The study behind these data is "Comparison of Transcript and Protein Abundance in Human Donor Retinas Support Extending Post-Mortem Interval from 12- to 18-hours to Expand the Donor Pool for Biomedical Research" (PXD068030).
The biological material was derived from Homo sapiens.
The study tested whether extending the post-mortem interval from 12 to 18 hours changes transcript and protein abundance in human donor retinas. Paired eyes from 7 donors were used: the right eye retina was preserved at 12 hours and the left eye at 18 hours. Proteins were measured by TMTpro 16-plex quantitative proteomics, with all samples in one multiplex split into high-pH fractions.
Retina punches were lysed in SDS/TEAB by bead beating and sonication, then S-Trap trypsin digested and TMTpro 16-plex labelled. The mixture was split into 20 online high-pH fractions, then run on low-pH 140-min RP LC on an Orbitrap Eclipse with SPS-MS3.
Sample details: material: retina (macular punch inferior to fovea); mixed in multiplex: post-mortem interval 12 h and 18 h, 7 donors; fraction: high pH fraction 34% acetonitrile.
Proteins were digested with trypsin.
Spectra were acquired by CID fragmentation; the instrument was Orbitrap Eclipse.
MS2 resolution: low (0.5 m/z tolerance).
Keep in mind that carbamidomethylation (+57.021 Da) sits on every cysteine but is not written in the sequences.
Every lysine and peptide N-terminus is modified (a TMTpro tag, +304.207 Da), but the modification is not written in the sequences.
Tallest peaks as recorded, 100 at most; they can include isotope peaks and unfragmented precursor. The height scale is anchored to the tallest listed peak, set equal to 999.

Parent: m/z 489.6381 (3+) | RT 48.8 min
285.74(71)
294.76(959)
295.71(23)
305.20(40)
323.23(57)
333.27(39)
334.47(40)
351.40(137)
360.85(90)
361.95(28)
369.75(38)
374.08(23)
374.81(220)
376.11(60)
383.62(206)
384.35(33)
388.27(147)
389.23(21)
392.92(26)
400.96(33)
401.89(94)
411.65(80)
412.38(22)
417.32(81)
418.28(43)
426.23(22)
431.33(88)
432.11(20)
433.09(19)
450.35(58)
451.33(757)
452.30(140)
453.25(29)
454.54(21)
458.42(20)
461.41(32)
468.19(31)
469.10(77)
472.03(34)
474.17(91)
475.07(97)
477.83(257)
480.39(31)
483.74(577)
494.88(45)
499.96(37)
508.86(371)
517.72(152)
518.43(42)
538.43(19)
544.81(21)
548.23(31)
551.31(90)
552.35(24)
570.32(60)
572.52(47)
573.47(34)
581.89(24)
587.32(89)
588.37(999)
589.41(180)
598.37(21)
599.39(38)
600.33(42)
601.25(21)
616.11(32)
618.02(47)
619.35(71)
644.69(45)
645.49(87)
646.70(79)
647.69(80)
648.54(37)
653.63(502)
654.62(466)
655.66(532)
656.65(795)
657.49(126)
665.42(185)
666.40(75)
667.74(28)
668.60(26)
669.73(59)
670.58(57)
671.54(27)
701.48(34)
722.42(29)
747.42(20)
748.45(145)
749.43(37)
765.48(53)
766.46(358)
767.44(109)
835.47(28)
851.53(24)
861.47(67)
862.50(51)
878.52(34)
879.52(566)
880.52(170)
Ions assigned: 294.76 (y2++) | 351.40 (y3++) | 374.81 (b4-H2O++) | 383.62 (b4++) | 401.89 (y4++) | 431.33 (b5-H2O++) | 451.33 (y1+) | 483.74 (precursor-H2O+++) | 551.31 (b2+) | 552.35 (b2+ iso1) | 588.37 (y2+) | 589.41 (y2+ iso1) | 665.42 (b3+) | 666.40 (b3+ iso1) | 701.48 (y3+) | 748.45 (b4-H2O+) | 766.46 (b4+) | 767.44 (b4+ iso1) | 879.52 (b5+) | 880.52 (b5+ iso1)
Matches:
#1 FVNTLHK, probability 99%
Formula: C56[13C]14H113N13[15N]4O16
Matched intensity: 48%
Bonds covered: 5 of 6
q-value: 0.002
Protein match: Solute carrier family 15 member 2 (SLC15A2, Q16348)
Location: 519-525
Measured neutral mass: 1465.892 Da
Order not shown by the fragments: F1-V2